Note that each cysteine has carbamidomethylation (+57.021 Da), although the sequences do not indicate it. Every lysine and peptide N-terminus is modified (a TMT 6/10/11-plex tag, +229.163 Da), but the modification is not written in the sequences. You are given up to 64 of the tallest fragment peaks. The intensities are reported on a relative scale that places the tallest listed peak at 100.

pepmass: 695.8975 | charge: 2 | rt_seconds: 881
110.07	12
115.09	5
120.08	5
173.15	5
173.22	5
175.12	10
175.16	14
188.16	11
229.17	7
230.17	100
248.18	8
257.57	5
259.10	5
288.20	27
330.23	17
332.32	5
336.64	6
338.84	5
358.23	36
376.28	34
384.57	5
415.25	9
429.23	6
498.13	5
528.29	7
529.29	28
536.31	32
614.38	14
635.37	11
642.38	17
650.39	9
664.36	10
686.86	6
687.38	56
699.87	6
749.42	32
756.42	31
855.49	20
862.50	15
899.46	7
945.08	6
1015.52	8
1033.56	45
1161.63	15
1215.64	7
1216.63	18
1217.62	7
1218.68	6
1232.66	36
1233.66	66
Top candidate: QGNINVCK (confidence 99%)
Theoretical neutral mass: 1389.7804 Da | Source protein: Telomere-associated protein RIF1 (RIF1, E1C2U2) | Organism: Gallus gallus | Residues whose order the peaks leave open: none
Fragment assignments: 230.17 intact tag; 330.23 a1; 358.23 b1; 376.28 y1; 415.25 b2; 529.29 b3; 536.31 y2; 614.38 a4; 635.37 y3; 642.38 b4; 687.38 prec-NH3^2+; 749.42 y4; 756.42 b5; 855.49 b6; 862.50 y5; 1015.52 b7; 1033.56 y7

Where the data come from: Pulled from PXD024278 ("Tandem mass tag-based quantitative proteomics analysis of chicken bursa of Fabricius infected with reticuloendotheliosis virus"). The biological material was derived from Gallus gallus. The sample: strain: specific-pathogen-free chicken; material: bursa of Fabricius; fraction: 8. Peptides were generated by digestion with trypsin. Tandem mass spectra were obtained on Q Exactive Plus by means of HCD fragmentation.